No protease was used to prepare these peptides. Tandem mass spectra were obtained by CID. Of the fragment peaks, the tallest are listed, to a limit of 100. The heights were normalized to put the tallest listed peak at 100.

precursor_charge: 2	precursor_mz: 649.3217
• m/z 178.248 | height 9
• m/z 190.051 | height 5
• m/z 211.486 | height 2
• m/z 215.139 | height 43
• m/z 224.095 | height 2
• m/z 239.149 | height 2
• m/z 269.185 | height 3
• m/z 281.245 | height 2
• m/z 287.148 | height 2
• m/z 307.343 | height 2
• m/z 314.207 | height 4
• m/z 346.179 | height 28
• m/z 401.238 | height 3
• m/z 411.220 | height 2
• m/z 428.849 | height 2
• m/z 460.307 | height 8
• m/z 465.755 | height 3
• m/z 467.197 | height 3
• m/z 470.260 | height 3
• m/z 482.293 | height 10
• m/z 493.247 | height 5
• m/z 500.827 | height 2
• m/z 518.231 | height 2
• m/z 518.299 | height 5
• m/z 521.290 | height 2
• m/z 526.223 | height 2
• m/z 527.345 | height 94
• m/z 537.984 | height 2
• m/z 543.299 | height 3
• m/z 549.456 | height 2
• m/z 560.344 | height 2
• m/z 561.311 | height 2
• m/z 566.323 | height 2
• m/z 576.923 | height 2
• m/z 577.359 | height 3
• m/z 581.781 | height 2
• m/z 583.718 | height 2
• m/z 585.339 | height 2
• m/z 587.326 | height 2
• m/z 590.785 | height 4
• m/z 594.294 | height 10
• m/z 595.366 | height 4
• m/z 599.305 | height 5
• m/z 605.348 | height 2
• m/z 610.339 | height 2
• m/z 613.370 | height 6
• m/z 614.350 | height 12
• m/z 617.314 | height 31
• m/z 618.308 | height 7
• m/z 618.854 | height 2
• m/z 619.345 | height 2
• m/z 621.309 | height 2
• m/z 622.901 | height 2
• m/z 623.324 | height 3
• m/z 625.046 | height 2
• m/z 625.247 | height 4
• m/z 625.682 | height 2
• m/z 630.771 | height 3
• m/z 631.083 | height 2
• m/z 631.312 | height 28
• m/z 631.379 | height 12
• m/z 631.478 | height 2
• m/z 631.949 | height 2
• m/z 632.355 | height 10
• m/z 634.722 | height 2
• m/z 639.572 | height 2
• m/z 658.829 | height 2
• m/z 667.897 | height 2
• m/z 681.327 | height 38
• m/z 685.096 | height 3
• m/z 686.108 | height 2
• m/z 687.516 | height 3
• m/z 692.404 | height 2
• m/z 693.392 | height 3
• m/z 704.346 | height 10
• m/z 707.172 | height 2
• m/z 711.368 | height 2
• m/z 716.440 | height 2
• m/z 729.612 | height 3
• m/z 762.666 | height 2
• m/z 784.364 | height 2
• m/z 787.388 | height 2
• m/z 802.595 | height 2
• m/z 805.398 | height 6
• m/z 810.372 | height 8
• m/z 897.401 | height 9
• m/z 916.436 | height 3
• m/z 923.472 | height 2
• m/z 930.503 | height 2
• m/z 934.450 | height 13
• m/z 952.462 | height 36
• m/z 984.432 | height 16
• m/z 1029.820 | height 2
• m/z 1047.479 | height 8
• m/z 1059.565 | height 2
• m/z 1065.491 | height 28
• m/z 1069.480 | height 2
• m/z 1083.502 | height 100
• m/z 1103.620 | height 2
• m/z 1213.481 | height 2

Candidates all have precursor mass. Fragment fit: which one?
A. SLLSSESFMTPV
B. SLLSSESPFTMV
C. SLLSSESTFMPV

C, sequence SLLSSESTFMPV. b and y ions with a match: 11 for A, 9 for B and 15 for C.

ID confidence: high
Annotated peaks:
- y2, 215.139
- b3, 314.207
- y3, 346.179
- b4, 401.238
- internal STFM, 467.197
- b5-H2O, 470.260
- y4, 493.247
- y5, 594.294
- b6-H2O, 599.305
- b6, 617.314
- y6, 681.327
- b7, 704.346
- b8-H2O, 787.388
- b8, 805.398
- y7, 810.372
- y8, 897.401
- b9-H2O, 934.450
- b9, 952.462
- y9, 984.432
- b10-H2O, 1065.491
- b10, 1083.502